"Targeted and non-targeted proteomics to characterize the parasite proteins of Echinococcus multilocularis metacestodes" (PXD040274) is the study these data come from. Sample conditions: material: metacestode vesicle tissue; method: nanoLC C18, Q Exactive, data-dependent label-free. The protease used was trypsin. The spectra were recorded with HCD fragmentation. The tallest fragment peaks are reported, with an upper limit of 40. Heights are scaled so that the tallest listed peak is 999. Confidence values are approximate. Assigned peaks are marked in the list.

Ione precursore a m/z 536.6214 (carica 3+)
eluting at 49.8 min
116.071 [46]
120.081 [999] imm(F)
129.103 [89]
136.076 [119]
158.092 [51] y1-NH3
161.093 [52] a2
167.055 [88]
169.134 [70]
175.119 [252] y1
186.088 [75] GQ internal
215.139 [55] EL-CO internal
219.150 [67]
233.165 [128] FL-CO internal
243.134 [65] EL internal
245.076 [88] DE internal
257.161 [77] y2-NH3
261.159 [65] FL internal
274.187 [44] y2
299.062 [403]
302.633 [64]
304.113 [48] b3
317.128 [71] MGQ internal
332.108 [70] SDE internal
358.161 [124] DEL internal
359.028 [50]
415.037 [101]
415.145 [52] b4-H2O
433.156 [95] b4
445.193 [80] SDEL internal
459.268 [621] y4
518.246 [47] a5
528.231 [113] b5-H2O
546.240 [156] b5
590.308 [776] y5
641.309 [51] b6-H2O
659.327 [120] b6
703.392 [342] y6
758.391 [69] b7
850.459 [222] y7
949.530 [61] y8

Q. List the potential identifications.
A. TSDELIVFLMGQVR [99%]

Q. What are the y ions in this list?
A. y1, y2, y4, y5, y6, y7 and y8.